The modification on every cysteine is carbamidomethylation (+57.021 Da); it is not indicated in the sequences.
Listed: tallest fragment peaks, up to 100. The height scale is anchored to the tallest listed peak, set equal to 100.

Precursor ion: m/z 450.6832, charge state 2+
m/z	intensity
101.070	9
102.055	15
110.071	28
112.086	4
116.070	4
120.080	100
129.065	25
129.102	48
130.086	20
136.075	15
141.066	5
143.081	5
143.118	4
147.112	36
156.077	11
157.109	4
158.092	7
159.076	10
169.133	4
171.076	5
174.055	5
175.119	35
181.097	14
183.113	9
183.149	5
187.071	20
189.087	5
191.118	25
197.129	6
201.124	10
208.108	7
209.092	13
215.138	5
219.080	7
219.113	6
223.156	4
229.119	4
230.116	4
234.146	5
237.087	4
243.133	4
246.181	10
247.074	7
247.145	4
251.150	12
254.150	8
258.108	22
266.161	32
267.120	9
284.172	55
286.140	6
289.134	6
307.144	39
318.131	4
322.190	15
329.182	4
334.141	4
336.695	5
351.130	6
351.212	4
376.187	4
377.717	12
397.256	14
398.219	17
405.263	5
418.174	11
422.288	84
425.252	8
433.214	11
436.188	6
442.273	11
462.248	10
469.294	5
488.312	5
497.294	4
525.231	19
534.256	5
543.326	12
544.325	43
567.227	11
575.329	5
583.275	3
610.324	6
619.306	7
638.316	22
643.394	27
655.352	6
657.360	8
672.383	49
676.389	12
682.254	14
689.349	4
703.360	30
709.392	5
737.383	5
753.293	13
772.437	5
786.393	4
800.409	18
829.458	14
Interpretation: FADMECK (99%)
Error: +0.1 ppm; Explained intensity: 26%; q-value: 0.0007; Protein's organism: Mus musculus; Observed mass: 899.352 Da; Order not shown by the fragments: none
Fragment assignments: Imm-E (102.055) | Imm-F (120.080) | y1-H2O (129.102) | y1-NH3 (130.086) | y1 (147.112) | a2 (191.118) | b2 (219.113) | y2-H2O (289.134) | y2 (307.144) | b3 (334.141) | y3-H2O (418.174) | y3 (436.188) | y4 (567.227) | y5 (682.254) | y6 (753.293)

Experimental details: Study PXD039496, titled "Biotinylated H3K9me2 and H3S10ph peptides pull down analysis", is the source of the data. Sample source (organism): Mus musculus. Mouse spermatogonial stem cells were differentiated in vitro for 48 h by co-culture with testicular somatic cells, and lysates were used for pull-down with biotinylated histone H3 peptides. Unmodified H3, H3K9me2 and H3S10ph peptide baits (three replicates each) were compared to identify modification-specific binding proteins. Recorded for this sample: strain: EGFP-SSC cell line; material: spermatogonial stem cell lysate; time: 48 h differentiation co-culture; extract: biotin-streptavidin peptide pull-down, on-bead digest. Protein digestion was performed with trypsin. These spectra were measured on Orbitrap Fusion Lumos. Processing: isotope clusters collapsed and converted to charge 1; other peaks left as measured.